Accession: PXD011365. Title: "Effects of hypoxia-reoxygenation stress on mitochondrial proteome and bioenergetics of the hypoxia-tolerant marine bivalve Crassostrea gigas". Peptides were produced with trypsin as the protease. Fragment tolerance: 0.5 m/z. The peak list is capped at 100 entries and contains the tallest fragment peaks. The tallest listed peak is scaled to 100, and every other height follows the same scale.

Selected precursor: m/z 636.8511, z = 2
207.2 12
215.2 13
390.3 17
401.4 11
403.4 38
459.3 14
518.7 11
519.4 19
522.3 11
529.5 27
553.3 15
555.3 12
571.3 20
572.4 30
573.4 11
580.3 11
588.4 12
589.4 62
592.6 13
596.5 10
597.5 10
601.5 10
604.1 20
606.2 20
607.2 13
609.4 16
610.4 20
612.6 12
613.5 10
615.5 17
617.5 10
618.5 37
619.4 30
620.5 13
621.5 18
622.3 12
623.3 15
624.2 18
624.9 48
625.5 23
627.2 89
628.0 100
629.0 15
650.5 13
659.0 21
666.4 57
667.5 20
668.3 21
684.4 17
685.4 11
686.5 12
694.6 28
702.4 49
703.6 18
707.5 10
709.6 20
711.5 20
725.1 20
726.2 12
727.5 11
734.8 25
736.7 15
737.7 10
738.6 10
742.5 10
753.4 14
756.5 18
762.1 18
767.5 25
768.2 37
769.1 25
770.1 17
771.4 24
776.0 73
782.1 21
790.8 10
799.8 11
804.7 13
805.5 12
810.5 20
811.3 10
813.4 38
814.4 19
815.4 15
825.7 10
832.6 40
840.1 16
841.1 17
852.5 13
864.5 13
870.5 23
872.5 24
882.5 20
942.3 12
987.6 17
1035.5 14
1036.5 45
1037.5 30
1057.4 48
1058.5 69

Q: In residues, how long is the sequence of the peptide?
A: It has 12 residues.

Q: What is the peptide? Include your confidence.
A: ITADGLLWGQAK (confidence 0.99)

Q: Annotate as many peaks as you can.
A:
* 215.2 = b2
* 403.4 = y4
* 553.3 = b6-H2O
* 571.3 = b6 or y5-H2O
* 589.4 = y5
* 628.0 = prec-H2O 2+
* 666.4 = b7-H2O
* 667.5 = b7-H2O isotope
* 684.4 = b7
* 702.4 = y6
* 703.6 = y6 isotope
* 852.5 = b8-H2O
* 870.5 = b8
* 872.5 = y8
* 987.6 = y9
* 1058.5 = y10

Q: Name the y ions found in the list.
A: y4, y5, y6, y8, y9 and y10.